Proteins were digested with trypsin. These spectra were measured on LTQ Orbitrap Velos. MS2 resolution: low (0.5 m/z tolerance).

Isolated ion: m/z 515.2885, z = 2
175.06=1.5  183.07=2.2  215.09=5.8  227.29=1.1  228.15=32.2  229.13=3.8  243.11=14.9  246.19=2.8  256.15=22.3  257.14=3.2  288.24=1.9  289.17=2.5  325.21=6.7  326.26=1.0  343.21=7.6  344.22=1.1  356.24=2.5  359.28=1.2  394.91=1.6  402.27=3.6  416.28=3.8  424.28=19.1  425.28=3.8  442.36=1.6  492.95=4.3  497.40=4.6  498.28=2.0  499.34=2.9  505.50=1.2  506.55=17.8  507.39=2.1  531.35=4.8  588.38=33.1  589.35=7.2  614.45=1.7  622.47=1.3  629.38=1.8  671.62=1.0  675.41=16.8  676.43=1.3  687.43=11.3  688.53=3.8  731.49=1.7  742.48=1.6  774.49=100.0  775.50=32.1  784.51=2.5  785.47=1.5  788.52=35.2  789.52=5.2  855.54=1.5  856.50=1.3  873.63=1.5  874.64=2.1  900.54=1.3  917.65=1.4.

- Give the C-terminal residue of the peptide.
  Arginine, written R.

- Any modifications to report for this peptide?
  Yes, the following: carbamidomethylation on the N-terminus.

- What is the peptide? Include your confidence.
  [+57.0215]-VVSVGDGIAR
Conf.: strong
Alternatives: none in contention

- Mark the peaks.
  228.15 [a2 or y2-H2O] | 246.19 [y2] | 256.15 [b2] | 325.21 [b3-H2O] | 343.21 [b3] | 416.28 [y4] | 424.28 [b4-H2O] | 499.34 [b5] | 506.55 [parent-H2O++] | 531.35 [y5] | 588.38 [y6] | 589.35 [y6 M+1] | 687.43 [y7] | 688.53 [y7 M+1] | 774.49 [y8] | 775.50 [y8 M+1] | 784.51 [b8] | 785.47 [b8 M+1]

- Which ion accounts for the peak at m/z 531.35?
  The ion y5 gives the peak at m/z 531.35; it corresponds to the last 5 residues (DGIAR), charge 1+.

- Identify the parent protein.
  ATP synthase subunit alpha (atp1, A0A0A0UXY0, Populus trichocarpa), residues 33 to 42 (shared; other genes: 1).

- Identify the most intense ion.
  m/z 774.49 is assigned as y8, that is, the last 8 residues (SVGDGIAR), charge 1+.